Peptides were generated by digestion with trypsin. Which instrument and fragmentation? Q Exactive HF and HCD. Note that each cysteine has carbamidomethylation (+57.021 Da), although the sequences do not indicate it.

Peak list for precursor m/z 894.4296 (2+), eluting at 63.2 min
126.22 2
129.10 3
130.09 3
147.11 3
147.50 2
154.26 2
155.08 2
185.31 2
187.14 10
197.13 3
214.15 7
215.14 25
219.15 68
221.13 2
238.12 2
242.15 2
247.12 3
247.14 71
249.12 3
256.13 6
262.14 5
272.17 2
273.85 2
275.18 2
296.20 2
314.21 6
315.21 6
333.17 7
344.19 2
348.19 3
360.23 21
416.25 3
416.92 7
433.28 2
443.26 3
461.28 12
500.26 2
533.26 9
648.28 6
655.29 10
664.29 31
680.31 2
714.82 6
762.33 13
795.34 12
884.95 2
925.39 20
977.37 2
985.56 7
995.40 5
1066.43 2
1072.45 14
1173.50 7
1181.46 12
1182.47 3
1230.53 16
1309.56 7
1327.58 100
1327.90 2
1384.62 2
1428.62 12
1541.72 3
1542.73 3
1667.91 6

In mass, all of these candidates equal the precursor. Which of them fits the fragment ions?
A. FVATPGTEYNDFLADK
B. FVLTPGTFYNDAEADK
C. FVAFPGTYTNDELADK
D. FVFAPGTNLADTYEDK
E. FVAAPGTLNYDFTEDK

B
Matched b and y ions per candidate: 5 for A, 18 for B, 5 for C, 5 for D and 4 for E.

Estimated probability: 0.99
Labelled peaks: {"129.10": "y1-H2O", "130.09": "y1-NH3", "147.11": "y1", "155.08": "internal PG", "187.14": "internal LT-CO", "197.13": "internal LT-H2O", "215.14": "internal LT", "219.15": "a2", "221.13": "internal TF-CO", "238.12": "internal TPG-H2O", "247.14": "b2", "249.12": "internal TF", "256.13": "internal TPG", "262.14": "y2", "296.20": "internal VLT-H2O", "314.21": "internal VLT", "333.17": "y3", "360.23": "b3", "433.28": "a4", "443.26": "b4-H2O", "461.28": "b4", "533.26": "y5", "648.28": "y6", "655.29": "y12-H2O 2+", "664.29": "y12 2+", "680.31": "internal PGTFYN", "714.82": "y13 2+", "762.33": "y7", "925.39": "y8", "1072.45": "y9", "1173.50": "y10", "1230.53": "y11", "1309.56": "y12-H2O", "1327.58": "y12", "1428.62": "y13", "1541.72": "y14", "1542.73": "y14 isotope"}